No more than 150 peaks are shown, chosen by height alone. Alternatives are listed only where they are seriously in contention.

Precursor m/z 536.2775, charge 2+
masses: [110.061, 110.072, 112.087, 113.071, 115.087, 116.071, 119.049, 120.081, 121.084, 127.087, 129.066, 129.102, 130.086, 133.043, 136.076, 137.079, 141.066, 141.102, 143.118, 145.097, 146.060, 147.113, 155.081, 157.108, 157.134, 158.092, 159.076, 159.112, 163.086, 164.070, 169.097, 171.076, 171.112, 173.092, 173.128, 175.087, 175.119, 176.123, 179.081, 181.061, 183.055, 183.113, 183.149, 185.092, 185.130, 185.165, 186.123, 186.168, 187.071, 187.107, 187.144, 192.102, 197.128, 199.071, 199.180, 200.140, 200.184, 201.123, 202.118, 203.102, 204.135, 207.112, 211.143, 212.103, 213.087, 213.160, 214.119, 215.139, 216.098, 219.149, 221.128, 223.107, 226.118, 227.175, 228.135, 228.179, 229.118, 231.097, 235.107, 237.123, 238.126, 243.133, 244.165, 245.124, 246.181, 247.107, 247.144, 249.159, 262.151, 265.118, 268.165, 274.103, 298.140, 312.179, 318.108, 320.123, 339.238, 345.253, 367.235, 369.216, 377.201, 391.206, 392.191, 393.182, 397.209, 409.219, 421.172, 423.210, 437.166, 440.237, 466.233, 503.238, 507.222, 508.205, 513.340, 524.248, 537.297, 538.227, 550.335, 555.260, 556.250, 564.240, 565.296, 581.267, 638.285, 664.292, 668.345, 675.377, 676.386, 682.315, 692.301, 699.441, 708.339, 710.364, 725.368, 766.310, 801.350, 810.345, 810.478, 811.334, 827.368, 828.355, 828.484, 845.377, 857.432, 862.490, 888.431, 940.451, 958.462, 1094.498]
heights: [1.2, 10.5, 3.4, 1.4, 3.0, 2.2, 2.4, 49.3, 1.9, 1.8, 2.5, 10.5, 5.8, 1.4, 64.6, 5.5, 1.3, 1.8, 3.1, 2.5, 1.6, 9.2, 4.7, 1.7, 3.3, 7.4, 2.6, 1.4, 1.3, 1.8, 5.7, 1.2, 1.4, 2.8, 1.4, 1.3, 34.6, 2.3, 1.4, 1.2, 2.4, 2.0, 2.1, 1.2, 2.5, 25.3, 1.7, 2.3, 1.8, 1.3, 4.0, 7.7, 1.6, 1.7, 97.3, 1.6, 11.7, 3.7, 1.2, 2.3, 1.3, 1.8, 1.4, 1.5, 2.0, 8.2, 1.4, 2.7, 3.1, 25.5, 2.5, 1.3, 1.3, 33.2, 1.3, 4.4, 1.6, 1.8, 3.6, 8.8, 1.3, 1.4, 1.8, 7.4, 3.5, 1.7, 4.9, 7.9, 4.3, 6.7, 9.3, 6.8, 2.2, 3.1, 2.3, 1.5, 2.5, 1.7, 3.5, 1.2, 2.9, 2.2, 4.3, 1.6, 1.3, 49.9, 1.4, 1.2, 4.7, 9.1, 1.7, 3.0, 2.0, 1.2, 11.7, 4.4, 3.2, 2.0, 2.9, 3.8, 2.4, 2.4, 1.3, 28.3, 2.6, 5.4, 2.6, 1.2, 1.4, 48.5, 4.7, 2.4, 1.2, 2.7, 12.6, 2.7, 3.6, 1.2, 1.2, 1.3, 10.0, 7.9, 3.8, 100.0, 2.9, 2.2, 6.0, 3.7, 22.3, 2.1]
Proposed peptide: ILYTGDFSR
Conf.: almost certain, 99%
Mods: none; Elemental formula: C49H74N12O15; Explained intensity: 64%; Backbone bonds with an ion: 8 of 8; Measured neutral mass: 1070.540 Da
Peak assignments:
y1: 175.12
y2: 262.15
y3: 409.22
y4: 524.25
y5: 581.27
y6: 682.32
y7: 845.38
y8: 958.46
b2: 227.18
y1-H2O: 157.11
y1-NH3: 158.09
y2-NH3: 245.12
y3-H2O: 391.21
y3-NH3: 392.19
y4-NH3: 507.22
y5-NH3: 564.24
y7-H2O: 827.37
y7-NH3: 828.36
y8-H2O: 940.45
a2: 199.18
internal TG-H2O: 141.07
internal TG: 159.08
internal FS-CO: 207.11
internal FS: 235.11
internal YT-CO: 237.12
internal YT-H2O: 247.11
internal YT: 265.12
internal TGD: 274.10
internal GDF: 320.12
internal TGDF: 421.17
internal YTGD: 437.17
Imm-R-NH3: 112.09
Imm-F: 120.08
Imm-Y: 136.08
Imm-F isotope: 121.08
Imm-Y isotope: 137.08
y1 isotope: 176.12
a2 isotope: 200.18
b2 isotope: 228.18
internal YT-CO isotope: 238.13

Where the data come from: The study's record names Spodoptera frugiperda and Trichoplusia ni. Cell pellets lysed by sonication in RapiGest, reduced/alkylated, TCA precipitated, LysC/trypsin digested, HLB desalted, offline high-pH RP fractionation into 10 pooled fractions; nanoLC-MS/MS DDA HCD on Orbitrap Fusion Lumos. Sample conditions: strain: Sf21; material: cells; extract: tryptic peptides, high pH reversed-phase prefractionated; method: MaxQuant Andromeda peak list, HCD FTMS. Enzymatic digestion was performed using trypsin. These are deconvoluted peaks, so an ion of higher charge, the precursor included, can appear at its 1+ m/z.